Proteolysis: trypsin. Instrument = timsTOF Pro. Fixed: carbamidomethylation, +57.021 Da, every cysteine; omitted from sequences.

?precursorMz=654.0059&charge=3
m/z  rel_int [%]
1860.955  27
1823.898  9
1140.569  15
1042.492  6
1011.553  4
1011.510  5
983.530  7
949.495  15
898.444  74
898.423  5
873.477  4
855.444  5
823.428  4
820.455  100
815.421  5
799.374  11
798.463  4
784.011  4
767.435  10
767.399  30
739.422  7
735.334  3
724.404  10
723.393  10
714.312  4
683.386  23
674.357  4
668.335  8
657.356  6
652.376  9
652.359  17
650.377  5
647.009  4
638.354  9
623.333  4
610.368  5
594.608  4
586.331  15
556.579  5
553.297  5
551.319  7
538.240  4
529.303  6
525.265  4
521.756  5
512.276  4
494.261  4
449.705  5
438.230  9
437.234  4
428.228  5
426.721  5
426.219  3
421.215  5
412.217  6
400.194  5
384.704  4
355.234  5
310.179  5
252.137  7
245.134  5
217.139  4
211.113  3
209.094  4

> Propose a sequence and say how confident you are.
- VN[+0.9840]GRPLEMIEPATLQYK (prob. 95%)

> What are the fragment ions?
310.179	y(2)
438.230	y(3)
551.319	y(4)
652.359	y(5)
723.393	y(6)
820.455	y(7)
949.495	y(8)
873.477	y(15)++
1860.955	y(16)
428.228	b(4)
638.354	b(6)
767.399	b(7)
898.444	b(8)
1011.510	b(9)
1140.569	b(10)
421.215	y(3)-NH3
610.368	a(6)
983.530	a(9)

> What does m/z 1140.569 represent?
The peak at m/z 1140.569 comes from b(10), that is, the first 10 residues (VNGRPLEMIE), charge 1+.

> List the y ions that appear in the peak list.
y2, y3, y4, y5, y6, y7, y8, y15 and y16.

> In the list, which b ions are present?
b4, b6, b7, b8, b9 and b10.